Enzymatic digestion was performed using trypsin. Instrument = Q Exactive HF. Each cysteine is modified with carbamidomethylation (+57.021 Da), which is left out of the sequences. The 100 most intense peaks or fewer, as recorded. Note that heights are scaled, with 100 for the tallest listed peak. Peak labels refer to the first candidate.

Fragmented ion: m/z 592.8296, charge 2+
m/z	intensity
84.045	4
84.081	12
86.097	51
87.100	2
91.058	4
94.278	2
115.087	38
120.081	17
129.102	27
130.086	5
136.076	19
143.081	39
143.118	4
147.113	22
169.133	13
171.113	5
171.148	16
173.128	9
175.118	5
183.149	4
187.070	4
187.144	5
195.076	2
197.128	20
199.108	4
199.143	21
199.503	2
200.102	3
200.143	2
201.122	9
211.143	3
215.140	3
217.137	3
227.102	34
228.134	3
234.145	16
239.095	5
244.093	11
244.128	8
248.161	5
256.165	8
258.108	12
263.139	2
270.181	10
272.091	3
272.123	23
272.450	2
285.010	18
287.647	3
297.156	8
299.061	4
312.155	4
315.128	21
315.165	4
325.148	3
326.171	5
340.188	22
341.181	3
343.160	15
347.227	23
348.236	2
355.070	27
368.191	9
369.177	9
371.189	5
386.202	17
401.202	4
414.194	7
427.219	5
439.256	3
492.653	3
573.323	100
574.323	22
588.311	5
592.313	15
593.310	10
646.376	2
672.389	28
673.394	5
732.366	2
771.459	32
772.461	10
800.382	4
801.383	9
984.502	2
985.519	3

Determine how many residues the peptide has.
The peptide is 12 residues long.

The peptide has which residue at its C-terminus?
K = lysine.

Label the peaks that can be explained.
147.113 = y1 +K; 234.145 = y2 +S; 347.227 = y3 +I; 573.323 = y5 +PE; 672.389 = y6 +V; 771.459 = y7 +V; 143.081 = b2 +AA; 258.108 = b3 +D; 315.128 = b4 +G; 414.194 = b5 +V; 129.102 = y1-H2O; 130.086 = y1-NH3; 115.087 = a2; 386.202 = a5; 169.133 = int VP-CO; 171.148 = int VV-CO; 173.128 = int IS-CO; 187.070 = int AD; 197.128 = int VP; 199.108 = int PE-CO; 199.143 = int VV; 201.122 = int IS; 227.102 = int PE; 244.093 = int ADG; 256.165 = int GVV; 272.123 = int DGV; 326.171 = int VPE; 340.188 = int PEI; 343.160 = int ADGV; 371.189 = int DGVV; 427.219 = int PEIS; 439.256 = int VPEI; 84.045 = imm(E-H2O); 84.081 = imm(K-NH3); 86.097 = imm(L/I); 87.100 = imm(L/I) iso1; 574.323 = y5 iso1; 673.394 = y6 iso1; 772.461 = y7 iso1

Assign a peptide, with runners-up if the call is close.
AADGVVVPEISK [almost certain, 99%]

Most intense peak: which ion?
The peak at m/z 573.323 is assigned to y5, which represents the last 5 residues (PEISK), charge 1+.